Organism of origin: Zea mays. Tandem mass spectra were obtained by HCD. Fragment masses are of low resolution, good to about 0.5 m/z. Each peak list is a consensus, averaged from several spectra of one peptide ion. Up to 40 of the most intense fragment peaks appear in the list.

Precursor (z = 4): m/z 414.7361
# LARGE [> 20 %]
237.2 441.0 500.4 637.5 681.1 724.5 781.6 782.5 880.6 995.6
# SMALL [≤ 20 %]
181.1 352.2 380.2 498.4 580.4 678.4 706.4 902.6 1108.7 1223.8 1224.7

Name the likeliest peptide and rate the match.
VPVHDLDVGSHILVR - very strong

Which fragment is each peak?
441.0 (y8(2+)) | 498.4 (y9(2+)) | 500.4 (y4) | 637.5 (y5) | 681.1 (y12(2+)) | 706.4 (y6-H2O) | 724.5 (y6) | 781.6 (y7) | 782.5 (y7 M+1) | 880.6 (y8) | 995.6 (y9) | 1108.7 (y10) | 1223.8 (y11) | 1224.7 (y11 M+1)

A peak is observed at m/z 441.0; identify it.
The peak at m/z 441.0 is the ion y8(2+), which here means the last 8 residues (VGSHILVR), charge 2+.

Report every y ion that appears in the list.
y4, y5, y6, y7, y8, y9, y10, y11 and y12.